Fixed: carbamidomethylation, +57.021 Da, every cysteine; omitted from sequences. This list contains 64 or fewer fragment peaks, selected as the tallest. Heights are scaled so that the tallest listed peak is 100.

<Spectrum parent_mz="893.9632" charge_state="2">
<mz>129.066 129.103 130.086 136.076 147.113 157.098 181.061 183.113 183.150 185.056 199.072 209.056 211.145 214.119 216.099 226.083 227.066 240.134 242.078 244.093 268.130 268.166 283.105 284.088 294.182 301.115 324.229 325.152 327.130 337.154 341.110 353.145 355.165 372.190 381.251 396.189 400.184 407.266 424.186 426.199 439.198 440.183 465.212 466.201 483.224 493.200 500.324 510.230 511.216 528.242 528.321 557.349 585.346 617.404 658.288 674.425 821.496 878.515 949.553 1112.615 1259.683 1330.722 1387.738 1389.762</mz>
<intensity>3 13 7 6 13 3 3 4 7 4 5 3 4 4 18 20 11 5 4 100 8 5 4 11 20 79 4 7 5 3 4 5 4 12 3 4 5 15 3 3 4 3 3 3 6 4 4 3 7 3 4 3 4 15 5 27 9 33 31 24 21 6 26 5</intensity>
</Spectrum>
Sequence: NEGVGAFYAGFGPILFK
How sure: 0.99
Precursor mass error: +1.6 ppm
Intensity explained: 84%
Protein match: Mitochondrial phosphate carrier protein (SMACR_04143, A0A8S8ZS97)
Location: 175-191
Order taken from the database: N1-E2, P13-I14
Peak labels: 129.07: GA internal; 129.10: y1-H2O+; 130.09: y1-NH3+; 136.08: imm(Y); 147.11: y1+; 157.10: GV internal; 183.15: PI-CO internal; 211.15: PI internal; 214.12: GVG internal; 216.10: a2+; 226.08: b2-H2O+; 227.07: b2-NH3+; 244.09: b2+; 268.17: GPI internal; 283.11: b3-H2O+; 284.09: b3-NH3+; 294.18: y2+; 301.12: b3+; 324.23: PIL internal; 372.19: a4+; 381.25: GPIL internal; 400.18: b4+; 407.27: y3+; 439.20: b5-H2O+; 440.18: b5-NH3+; 510.23: b6-H2O+; 511.22: b6-NH3+; 528.24: b6+; 617.40: y5+; 658.29: b7-NH3+; 674.43: y6+; 821.50: y7+; 878.52: y8+; 949.55: y9+; 1112.62: y10+; 1259.68: y11+; 1330.72: y12+; 1387.74: y13+

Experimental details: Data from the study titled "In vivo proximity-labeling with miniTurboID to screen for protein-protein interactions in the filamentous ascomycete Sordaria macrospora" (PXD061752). Organism: Sordaria macrospora. Peptides were generated by digestion with trypsin. Recorded on Q Exactive HF. Charge deconvolution was applied to those fragments whose charge was readable.